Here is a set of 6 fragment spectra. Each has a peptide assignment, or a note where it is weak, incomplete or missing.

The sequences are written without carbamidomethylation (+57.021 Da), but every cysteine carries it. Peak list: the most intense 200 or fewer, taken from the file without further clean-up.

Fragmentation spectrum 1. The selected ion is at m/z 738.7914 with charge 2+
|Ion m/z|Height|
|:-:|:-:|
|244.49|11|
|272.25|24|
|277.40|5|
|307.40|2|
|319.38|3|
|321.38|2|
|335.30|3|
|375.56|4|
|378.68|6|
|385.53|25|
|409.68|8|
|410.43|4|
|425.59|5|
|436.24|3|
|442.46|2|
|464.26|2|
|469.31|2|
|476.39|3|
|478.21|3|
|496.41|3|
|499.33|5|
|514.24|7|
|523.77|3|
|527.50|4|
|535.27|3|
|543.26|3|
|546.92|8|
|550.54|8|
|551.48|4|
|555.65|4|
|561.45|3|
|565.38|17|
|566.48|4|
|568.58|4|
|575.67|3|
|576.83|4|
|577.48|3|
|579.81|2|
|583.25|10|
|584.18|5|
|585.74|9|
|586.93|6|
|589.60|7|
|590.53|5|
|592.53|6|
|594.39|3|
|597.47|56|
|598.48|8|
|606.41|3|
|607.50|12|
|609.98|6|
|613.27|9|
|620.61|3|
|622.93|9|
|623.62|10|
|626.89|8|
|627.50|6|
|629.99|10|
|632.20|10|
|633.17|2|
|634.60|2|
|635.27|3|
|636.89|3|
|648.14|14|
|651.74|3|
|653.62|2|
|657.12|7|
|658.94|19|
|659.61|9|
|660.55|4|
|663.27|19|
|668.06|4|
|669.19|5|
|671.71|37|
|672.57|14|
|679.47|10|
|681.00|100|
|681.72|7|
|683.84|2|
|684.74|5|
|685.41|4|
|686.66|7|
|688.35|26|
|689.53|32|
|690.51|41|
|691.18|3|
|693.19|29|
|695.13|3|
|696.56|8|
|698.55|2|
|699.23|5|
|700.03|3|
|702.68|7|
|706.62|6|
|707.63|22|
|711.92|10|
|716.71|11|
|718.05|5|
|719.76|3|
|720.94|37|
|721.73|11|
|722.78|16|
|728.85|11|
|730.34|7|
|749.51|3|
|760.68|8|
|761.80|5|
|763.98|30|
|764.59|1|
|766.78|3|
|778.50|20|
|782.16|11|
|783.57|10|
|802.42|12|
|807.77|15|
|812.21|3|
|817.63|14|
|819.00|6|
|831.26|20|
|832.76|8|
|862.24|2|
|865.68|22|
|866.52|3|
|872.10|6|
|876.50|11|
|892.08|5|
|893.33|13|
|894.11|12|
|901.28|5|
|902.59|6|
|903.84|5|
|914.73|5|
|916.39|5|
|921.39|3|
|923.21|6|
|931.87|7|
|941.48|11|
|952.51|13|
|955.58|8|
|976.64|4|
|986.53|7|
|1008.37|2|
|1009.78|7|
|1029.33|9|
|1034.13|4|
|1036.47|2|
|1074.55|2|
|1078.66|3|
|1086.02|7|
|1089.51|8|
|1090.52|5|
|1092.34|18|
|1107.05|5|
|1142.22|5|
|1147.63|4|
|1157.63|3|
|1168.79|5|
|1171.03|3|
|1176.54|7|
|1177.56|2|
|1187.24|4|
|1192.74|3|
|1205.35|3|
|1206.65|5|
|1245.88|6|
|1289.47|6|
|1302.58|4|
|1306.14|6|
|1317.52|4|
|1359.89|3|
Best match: AAAS[+79.9663]SGSST[+79.9663]PDLPR (confidence 50%) / AAASS[+79.9663]GSST[+79.9663]PDLPR (confidence 40%)
Peak assignments, assuming the first: 272.25 = y2; 385.53 = y3; 597.47 = y5; 778.50 = y6; 865.68 = y7; 952.51 = y8; 1092.34 = b11; 1302.58 = b13; 514.24 = b7-H3PO4; 594.39 = b7-H2O; 1074.55 = b11-H2O; 689.53 = precursor-H3PO4²⁺; 598.48 = y5 iso1; 866.52 = y7 iso1

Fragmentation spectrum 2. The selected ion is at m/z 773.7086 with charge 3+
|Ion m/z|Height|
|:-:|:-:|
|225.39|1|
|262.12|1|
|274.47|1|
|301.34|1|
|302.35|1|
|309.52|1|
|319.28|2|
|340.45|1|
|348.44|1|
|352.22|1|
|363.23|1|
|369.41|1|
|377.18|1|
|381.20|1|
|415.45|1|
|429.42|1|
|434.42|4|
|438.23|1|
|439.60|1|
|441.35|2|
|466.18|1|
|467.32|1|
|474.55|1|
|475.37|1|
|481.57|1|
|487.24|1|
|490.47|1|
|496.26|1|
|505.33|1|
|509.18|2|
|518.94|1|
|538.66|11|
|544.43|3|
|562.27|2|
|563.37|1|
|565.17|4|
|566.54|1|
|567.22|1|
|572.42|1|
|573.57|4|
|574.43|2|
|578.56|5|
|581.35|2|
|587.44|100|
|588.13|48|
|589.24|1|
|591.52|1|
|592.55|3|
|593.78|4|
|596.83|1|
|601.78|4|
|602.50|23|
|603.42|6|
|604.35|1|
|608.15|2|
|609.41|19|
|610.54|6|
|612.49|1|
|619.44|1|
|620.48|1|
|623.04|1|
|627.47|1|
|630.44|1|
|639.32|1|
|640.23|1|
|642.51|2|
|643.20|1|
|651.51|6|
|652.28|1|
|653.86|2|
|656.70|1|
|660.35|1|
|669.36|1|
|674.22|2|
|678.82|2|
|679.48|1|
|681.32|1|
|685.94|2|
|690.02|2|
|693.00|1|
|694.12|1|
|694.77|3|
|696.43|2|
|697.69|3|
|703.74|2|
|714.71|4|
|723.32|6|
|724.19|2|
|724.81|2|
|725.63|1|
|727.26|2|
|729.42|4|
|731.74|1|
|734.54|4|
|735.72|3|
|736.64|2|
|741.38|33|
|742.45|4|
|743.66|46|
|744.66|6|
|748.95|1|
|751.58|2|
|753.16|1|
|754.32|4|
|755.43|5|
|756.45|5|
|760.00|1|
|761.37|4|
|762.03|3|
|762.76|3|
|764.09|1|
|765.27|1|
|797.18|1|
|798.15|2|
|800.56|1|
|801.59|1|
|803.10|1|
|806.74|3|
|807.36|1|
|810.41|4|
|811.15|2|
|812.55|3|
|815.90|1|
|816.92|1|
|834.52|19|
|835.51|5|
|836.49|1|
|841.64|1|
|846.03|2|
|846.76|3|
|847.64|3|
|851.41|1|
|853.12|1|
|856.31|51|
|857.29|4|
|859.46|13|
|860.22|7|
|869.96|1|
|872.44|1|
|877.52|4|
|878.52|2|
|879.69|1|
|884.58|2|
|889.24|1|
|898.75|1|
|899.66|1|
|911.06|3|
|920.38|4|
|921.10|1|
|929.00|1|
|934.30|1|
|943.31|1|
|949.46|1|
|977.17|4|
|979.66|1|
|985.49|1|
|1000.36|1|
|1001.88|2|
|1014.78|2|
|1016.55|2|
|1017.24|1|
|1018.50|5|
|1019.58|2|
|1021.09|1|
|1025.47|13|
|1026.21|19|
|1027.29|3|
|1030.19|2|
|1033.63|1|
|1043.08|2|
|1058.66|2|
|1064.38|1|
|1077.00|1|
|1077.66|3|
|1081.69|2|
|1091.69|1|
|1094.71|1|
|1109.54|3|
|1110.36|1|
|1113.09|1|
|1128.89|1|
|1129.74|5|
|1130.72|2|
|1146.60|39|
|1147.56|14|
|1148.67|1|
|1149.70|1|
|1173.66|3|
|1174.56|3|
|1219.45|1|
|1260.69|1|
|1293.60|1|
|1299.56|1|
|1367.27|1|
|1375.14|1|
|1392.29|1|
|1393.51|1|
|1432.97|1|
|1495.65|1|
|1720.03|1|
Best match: VGIPNQPQPSQPPS[+79.9663]PIPAN[+0.9840]GSR (confidence 99%)
Mods: phosphorylation on S14 and deamidation on N19; Error: -0.7 ppm; Share of listed intensity explained: 52%; Bond coverage: 8 of 21
Peak assignments: 319.28 = y3; 434.42 = y4; 812.55 = y8; 1173.66 = y11; 587.44 = y11²⁺; 651.51 = y12²⁺; 743.66 = y14²⁺; 856.31 = y16²⁺; 1025.47 = y19²⁺; 609.41 = b6; 834.52 = b8; 1018.50 = b10; 1146.60 = b11; 810.41 = b16-H3PO4²⁺; 538.66 = y11-H3PO4²⁺ or y10²⁺; 602.50 = y6 or y12-H3PO4²⁺; 741.38 = precursor-H3PO4³⁺; 610.54 = b6 iso1; 835.51 = b8 iso1; 1019.58 = b10 iso1; 1147.56 = b11 iso1

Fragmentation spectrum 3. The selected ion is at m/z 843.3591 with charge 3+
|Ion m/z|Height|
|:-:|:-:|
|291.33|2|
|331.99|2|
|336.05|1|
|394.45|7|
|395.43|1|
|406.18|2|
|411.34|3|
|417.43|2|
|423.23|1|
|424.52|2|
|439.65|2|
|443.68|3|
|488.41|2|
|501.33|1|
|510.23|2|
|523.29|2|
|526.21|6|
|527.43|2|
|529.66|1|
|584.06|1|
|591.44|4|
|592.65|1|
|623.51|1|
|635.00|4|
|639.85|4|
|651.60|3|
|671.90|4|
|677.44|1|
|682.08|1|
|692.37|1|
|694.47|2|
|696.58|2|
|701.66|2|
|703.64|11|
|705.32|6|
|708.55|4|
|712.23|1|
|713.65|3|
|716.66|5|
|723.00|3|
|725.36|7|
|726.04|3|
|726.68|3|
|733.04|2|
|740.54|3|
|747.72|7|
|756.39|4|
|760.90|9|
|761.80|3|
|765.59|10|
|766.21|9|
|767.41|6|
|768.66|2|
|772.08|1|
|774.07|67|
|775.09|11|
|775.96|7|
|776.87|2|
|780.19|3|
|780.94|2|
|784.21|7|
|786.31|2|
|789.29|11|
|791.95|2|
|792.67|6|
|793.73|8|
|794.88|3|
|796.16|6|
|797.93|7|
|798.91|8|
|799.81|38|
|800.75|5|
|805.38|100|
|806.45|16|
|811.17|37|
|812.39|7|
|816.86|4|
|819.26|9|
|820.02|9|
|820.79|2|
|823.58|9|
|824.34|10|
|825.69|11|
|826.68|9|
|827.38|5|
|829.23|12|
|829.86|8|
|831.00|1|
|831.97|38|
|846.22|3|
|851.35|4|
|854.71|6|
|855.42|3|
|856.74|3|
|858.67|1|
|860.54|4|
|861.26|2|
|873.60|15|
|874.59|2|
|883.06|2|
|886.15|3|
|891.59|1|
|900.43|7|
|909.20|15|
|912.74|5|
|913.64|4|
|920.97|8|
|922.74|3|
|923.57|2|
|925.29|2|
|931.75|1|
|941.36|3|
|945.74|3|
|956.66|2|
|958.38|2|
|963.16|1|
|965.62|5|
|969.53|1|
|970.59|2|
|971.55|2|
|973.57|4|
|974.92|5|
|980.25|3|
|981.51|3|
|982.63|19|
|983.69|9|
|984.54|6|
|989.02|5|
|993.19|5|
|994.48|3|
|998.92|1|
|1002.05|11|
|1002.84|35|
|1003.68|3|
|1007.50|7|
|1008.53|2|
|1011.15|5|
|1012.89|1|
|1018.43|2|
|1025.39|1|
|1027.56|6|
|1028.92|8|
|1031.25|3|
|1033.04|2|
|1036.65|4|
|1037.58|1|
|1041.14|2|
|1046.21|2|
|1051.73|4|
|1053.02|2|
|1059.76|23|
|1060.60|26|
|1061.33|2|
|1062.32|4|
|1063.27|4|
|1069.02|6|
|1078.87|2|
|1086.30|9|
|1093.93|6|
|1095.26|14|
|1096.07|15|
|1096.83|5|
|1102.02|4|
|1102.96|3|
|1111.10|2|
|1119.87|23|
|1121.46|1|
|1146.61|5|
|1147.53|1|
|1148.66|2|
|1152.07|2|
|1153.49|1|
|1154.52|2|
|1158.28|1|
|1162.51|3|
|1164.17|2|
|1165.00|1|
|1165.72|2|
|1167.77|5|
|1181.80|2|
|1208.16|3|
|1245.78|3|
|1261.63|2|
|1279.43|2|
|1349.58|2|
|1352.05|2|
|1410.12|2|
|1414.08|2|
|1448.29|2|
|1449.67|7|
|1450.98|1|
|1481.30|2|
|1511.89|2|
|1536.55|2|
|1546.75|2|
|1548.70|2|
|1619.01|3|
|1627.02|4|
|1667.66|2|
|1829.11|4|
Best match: GGPQADGEAAKPSTSS[+79.9663]STNNNADSGK (confidence 30%) / GGPQADGEAAKPSTS[+79.9663]SSTNNNADSGK (confidence 25%) / GGPQADGEAAKPS[+79.9663]TSSSTNNNADSGK (confidence 15%) / GGPQADGEAAKPST[+79.9663]SSSTNNNADSGK (confidence 15%)
Peak assignments, assuming the first: 705.32 = y7; 819.26 = y8; 1007.50 = y10; 1449.67 = y14; 774.07 = y15²⁺; 873.60 = y17²⁺; 909.20 = y18²⁺; 973.57 = y19²⁺; 1002.05 = y20²⁺; 1059.76 = y21²⁺; 1095.26 = y22²⁺; 411.34 = b5; 526.21 = b6; 982.63 = b11; 1119.87 = b23²⁺; 789.29 = y16-H3PO4²⁺; 766.21 = b9-NH3; 824.34 = y17-H3PO4²⁺ or y25³⁺; 829.23 = y16-H2O²⁺ or y16-NH3²⁺; 1086.30 = y22-H2O²⁺ or y22-NH3²⁺; 811.17 = precursor-H3PO4³⁺; 767.41 = b9-NH3 iso1; 983.69 = b11 iso1; 1008.53 = y10 iso1

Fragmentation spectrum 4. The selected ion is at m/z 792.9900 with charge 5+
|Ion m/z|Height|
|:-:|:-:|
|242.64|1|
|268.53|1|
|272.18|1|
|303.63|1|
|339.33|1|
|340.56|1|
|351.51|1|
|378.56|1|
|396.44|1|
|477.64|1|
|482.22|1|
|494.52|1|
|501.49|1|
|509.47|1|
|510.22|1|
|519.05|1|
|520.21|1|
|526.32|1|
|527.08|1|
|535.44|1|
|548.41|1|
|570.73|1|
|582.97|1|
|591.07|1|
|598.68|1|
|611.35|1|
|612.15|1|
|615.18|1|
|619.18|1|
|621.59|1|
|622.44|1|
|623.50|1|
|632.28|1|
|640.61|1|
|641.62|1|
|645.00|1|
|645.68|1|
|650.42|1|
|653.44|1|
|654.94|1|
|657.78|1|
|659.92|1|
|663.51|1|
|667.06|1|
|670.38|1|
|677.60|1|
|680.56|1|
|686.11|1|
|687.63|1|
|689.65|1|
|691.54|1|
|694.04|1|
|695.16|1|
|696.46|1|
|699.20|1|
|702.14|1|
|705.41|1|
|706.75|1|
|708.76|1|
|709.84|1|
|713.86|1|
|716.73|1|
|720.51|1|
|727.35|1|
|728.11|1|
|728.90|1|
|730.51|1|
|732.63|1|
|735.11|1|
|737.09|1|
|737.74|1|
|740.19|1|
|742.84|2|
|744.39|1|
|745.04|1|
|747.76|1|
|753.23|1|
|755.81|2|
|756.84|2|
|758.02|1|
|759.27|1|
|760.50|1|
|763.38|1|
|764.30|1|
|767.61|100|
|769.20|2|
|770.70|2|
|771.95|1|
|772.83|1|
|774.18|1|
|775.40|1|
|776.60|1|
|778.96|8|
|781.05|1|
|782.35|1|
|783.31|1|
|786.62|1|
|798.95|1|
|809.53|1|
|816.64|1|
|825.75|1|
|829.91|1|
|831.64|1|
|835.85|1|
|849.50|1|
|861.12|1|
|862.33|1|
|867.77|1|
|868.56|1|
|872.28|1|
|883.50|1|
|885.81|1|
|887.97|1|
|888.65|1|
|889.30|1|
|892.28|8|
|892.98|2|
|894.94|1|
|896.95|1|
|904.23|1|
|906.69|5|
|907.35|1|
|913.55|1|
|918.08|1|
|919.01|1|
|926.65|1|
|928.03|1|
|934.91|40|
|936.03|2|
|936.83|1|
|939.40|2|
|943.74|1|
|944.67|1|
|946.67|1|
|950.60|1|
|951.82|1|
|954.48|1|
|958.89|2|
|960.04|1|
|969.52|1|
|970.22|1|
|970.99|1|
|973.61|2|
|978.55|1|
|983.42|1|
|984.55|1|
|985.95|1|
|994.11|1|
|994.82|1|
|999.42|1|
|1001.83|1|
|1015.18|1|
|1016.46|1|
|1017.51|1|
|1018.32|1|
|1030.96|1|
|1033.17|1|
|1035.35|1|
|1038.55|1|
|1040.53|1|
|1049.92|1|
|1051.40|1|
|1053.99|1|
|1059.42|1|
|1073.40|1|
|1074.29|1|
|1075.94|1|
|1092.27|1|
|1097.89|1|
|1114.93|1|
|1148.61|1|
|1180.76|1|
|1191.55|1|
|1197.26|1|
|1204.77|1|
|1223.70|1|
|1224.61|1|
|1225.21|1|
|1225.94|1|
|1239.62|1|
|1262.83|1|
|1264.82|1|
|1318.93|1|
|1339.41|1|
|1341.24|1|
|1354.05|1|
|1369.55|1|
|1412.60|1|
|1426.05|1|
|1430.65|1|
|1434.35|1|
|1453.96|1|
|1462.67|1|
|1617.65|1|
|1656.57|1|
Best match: no peptide assigned

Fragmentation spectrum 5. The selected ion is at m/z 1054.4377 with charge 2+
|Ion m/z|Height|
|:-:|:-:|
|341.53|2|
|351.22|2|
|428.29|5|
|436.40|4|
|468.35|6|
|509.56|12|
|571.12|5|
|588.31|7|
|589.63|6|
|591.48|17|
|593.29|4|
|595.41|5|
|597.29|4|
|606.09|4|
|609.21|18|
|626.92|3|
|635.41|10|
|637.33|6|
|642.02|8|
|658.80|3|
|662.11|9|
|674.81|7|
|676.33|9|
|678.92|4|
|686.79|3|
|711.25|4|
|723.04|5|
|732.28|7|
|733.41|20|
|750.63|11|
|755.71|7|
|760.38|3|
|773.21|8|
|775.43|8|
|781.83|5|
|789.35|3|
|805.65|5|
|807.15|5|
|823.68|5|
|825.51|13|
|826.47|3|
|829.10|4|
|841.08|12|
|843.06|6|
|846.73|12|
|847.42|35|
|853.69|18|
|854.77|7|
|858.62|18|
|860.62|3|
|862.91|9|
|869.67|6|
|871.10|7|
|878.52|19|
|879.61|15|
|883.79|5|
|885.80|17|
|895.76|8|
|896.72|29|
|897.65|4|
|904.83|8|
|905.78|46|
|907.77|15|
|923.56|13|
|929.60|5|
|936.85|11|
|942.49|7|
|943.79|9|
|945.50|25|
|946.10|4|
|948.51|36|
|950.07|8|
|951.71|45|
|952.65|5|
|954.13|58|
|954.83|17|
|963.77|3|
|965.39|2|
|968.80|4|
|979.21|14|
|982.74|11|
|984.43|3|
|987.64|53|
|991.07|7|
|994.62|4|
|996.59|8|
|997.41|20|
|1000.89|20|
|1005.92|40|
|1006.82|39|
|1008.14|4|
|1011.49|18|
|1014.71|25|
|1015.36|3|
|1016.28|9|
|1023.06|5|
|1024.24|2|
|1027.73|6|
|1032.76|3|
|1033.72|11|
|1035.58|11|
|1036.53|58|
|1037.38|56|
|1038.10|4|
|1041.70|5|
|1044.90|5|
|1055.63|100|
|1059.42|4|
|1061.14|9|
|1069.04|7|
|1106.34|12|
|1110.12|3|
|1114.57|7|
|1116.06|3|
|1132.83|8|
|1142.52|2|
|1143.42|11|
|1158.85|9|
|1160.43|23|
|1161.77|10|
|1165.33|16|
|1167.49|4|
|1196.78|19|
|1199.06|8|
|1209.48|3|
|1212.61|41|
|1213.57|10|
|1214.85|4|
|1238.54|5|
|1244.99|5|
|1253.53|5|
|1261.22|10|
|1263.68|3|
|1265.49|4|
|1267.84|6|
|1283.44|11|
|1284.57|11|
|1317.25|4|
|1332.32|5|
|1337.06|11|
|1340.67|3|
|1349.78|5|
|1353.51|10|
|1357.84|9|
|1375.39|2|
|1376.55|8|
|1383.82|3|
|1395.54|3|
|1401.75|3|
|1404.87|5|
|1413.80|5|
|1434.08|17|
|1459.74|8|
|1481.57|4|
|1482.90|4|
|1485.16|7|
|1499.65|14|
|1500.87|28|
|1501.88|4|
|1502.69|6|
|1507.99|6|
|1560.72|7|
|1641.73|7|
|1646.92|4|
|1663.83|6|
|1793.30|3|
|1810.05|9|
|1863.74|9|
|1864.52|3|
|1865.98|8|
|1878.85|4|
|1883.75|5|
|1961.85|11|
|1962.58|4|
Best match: SNPFYSEAYTTNGSGT[+79.9663]GFK (confidence 50%) / SNPFYSEAYTTNGS[+79.9663]GTGFK (confidence 50%)
Peak assignments, assuming the first: 351.22 = y3; 676.33 = y6; 733.41 = y7; 847.42 = y8; 948.51 = y9; 1212.61 = y11; 1499.65 = y14; 750.63 = y14²⁺; 905.78 = y16²⁺; 954.13 = y17²⁺; 825.51 = b7; 1059.42 = b9; 1961.85 = b18; 635.41 = y7-H3PO4; 1114.57 = y11-H3PO4; 593.29 = y12-H3PO4²⁺; 1401.75 = y14-H3PO4; 428.29 = b4-H2O; 878.52 = b8-H2O; 1142.52 = b10-H2O; 1502.69 = b14-NH3; 1005.92 = precursor-H3PO4²⁺; 826.47 = b7 iso1; 1213.57 = y11 iso1

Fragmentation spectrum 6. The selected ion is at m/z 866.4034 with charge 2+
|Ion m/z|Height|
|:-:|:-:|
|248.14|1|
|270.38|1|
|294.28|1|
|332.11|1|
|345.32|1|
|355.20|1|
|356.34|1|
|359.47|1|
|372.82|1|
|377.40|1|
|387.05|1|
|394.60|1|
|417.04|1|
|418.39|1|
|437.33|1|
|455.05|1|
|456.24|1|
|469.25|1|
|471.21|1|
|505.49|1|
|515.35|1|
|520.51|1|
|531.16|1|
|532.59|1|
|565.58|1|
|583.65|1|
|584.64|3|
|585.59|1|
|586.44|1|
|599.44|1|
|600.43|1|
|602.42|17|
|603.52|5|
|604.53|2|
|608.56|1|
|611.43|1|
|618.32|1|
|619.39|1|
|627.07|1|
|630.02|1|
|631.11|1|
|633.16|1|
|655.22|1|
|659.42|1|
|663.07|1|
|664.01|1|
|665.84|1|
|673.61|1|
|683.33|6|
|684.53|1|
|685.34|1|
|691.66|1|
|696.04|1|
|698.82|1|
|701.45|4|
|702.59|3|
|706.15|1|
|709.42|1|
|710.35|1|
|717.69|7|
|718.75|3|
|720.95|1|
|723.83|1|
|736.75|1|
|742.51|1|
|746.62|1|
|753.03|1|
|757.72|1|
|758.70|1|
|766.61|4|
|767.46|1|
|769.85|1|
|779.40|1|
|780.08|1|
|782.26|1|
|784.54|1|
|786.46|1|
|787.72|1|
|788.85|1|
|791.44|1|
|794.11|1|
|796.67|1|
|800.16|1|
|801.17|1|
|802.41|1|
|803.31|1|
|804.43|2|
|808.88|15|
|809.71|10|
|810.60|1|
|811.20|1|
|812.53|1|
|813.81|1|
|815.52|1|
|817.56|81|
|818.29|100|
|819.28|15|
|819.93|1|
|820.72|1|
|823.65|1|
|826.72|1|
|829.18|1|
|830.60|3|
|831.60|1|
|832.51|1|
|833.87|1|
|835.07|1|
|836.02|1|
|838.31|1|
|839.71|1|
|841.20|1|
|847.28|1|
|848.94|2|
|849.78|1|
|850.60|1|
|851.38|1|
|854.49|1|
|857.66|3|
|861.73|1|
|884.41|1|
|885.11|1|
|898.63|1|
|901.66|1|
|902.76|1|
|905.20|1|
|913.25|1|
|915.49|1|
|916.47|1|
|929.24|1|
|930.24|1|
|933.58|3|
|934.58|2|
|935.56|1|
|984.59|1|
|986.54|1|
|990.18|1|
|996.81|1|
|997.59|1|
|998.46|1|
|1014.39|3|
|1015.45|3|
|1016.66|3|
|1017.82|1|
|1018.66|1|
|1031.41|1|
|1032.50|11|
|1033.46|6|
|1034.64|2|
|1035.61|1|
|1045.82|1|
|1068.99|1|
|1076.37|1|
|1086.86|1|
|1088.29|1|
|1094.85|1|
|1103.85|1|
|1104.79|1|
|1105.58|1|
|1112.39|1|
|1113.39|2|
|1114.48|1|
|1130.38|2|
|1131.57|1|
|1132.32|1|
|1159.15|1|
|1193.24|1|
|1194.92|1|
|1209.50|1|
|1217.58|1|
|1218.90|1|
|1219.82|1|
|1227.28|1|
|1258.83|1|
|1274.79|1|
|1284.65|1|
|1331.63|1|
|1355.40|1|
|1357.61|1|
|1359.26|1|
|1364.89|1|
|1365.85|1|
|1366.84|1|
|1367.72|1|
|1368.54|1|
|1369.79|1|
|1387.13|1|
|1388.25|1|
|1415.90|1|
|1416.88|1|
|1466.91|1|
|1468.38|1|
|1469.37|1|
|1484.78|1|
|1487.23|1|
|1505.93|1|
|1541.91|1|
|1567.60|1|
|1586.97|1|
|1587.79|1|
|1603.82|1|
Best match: SLS[+79.9663]FNSWEVPKETK (confidence 80%) / S[+79.9663]LSFNSWEVPKETK (confidence 10%) / SLSFNS[+79.9663]WEVPKETK (confidence 10%)
Peak assignments, assuming the first: 602.42 = y5; 701.45 = y6; 830.60 = y7; 1016.66 = y8; 766.61 = y12²⁺; 1130.38 = b9; 717.69 = y12-H3PO4²⁺; 933.58 = b8-H3PO4; 1014.39 = b8-NH3; 1032.50 = b9-H3PO4; 817.56 = precursor-H3PO4²⁺; 857.66 = precursor-H2O²⁺; 603.52 = y5 iso1; 831.60 = y7 iso1; 934.58 = b8-H3PO4 iso1; 1015.45 = b8-NH3 iso1; 1017.82 = y8 iso1; 1033.46 = b9-H3PO4 iso1; 1131.57 = b9 iso1

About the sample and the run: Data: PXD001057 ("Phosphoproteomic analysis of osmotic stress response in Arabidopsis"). The sample derives from Arabidopsis thaliana. Instrument: LTQ Orbitrap. Fragment m/z values are accurate only to about 0.5.